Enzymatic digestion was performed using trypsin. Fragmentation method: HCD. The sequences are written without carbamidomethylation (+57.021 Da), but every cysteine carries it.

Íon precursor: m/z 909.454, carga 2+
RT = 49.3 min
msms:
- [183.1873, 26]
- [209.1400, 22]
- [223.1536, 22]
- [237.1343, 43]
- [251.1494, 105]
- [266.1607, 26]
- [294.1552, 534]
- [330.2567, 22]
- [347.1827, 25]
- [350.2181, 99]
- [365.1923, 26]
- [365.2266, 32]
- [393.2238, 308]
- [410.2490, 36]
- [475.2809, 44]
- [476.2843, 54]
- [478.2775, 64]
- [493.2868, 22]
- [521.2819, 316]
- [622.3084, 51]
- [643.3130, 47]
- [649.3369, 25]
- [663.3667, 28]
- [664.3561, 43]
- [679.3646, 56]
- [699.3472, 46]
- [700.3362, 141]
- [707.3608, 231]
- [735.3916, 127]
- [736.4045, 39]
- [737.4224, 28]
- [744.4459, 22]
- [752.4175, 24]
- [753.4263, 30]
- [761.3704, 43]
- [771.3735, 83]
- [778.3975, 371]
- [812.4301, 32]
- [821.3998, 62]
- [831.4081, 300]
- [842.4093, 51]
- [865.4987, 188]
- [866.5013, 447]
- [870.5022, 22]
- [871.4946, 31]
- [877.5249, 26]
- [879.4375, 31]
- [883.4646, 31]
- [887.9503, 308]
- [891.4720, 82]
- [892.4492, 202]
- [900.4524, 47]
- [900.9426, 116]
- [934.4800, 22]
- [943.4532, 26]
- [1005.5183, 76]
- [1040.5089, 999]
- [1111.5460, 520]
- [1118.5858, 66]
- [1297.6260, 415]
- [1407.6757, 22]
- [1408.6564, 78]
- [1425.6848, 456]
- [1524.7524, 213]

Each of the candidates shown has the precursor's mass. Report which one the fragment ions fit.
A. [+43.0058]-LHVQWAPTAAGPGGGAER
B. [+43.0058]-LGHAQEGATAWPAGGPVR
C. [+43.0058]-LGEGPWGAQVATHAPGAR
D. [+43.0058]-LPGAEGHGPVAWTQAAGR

A = [+43.0058]-LHVQWAPTAAGPGGGAER. A count of matched b and y ions gives 16 for A, 1 for B, 1 for C and 1 for D.

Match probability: 99%
Peak annotations: y7 at 643.3130 | y8 at 700.3362 | y9 at 771.3735 | y10 at 842.4093 | y11 at 943.4532 | y12 at 1040.5089 | y13 at 1111.5460 | y14 at 1297.6260 | y15 at 1425.6848 | y16 at 1524.7524 | y17 2+ at 831.4081 | b2 at 294.1552 | b3 at 393.2238 | b4 at 521.2819 | b5 at 707.3608 | b6 at 778.3975 | y15-H2O at 1407.6757 | y15-NH3 at 1408.6564 | b6-NH3 at 761.3704 | a2 at 266.1607 | a3 at 365.2266 | a4 at 493.2868 | a5 at 679.3646 | precursor-H2O 2+ at 900.4524 | precursor-NH3 2+ at 900.9426 | internal HV-CO at 209.1400 | internal HV at 237.1343 | internal HVQ at 365.1923